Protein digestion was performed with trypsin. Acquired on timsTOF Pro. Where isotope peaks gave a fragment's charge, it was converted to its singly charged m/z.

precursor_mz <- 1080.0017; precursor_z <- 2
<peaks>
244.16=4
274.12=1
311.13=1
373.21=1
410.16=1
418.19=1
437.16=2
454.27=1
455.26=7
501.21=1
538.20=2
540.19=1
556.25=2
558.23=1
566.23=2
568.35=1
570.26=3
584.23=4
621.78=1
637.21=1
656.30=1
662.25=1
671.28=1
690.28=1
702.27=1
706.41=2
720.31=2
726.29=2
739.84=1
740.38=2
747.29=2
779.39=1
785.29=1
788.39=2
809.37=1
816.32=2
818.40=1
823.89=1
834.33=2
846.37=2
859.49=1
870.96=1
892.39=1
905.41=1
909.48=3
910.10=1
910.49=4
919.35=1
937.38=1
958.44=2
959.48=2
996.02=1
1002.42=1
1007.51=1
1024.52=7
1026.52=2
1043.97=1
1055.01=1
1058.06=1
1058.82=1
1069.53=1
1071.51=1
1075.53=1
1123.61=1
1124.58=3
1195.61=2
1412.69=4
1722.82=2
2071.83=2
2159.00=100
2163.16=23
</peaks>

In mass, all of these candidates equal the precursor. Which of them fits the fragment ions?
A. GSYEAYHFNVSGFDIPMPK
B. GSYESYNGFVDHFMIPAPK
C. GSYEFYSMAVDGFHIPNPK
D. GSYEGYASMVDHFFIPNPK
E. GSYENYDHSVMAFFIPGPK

Answer: C
Matched b and y ion counts: 3 for A, 4 for B, 12 for C, 5 for D and 3 for E.

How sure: 99%
Annotated peaks:
244.16  y2
437.16  b4
455.26  y4
566.23  b5-H2O
568.35  y5
584.23  b5
747.29  b6
779.39  y14-H2O²⁺
788.39  y14²⁺
816.32  b7-H2O
834.33  b7
892.39  b16-H2O²⁺
909.48  y8
1007.51  y9-NH3
1024.52  y9
1412.69  y13
1722.82  y15